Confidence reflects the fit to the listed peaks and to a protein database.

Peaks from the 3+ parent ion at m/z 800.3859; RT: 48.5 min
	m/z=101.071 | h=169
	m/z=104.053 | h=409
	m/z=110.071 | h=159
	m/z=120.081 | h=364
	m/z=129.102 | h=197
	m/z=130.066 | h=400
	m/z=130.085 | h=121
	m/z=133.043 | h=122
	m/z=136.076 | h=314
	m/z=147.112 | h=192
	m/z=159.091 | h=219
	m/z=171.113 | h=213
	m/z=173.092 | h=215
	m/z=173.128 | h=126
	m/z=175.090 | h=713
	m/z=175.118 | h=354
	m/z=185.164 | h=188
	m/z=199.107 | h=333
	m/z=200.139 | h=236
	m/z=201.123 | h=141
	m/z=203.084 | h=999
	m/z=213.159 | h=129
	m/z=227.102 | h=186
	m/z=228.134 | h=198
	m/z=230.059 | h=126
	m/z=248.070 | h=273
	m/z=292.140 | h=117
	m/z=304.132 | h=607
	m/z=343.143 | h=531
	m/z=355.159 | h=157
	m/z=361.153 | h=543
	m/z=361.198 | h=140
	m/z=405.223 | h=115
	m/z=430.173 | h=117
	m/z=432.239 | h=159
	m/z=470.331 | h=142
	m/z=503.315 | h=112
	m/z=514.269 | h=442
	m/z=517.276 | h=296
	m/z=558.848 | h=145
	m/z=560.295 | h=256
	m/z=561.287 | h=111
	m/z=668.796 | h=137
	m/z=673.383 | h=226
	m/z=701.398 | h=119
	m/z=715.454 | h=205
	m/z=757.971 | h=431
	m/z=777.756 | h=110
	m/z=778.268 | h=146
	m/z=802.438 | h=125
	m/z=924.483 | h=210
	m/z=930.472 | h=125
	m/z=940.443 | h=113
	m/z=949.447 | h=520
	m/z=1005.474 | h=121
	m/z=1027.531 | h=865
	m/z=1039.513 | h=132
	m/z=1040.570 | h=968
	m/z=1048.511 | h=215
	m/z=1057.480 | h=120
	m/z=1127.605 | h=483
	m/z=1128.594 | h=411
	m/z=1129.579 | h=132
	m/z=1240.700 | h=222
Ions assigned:
ion	m/z
y1 +R	175.118
y2 +W	361.198
y3 +A	432.239
y4 +Q	560.295
y5 +L	673.383
y7 +EQ	930.472
y8 +P	1027.531
y8²⁺	514.269
y9 +T	1128.594
y16²⁺	949.447
y18²⁺ +PT	1048.511
b2 +MA	203.084
b3 +T	304.132
y16-H2O²⁺	940.443
y18-H2O²⁺	1039.513
a2	175.090
int TP-CO	171.113
int AT	173.092
int TP	199.107
int PE	227.102
int PGH	292.140
int PEQ	355.159
int PGHI	405.223
imm(Q)	101.071
imm(M)	104.053
imm(H)	110.071
imm(W)	159.091
Plausible peptides:
1. MATPTPGHIM(+15.99)SMTPEQLQAWR, probability 60%
2. MATPTPGHIMSM(+15.99)TPEQLQAWR, probability 30%
3. MATPTP(+15.99)GHIMSMTPEQLQAWR, probability 10%
These differ only in where the modification sits.
Protein match: Splicing factor 3B subunit 1 (SF3B1, O75533)
Protein positions: 367-387
Protein's organism: Homo sapiens
Measured neutral mass: 2398.136 Da

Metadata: The sample under study is from Homo sapiens. The sample: strain: HEK293T; material: cell lysate; extract: anti-FLAG immunoprecipitate, 3×FLAG peptide eluate; time: 48 h after transfection. Peptides were generated by digestion with trypsin. Setup: Q Exactive HF, HCD.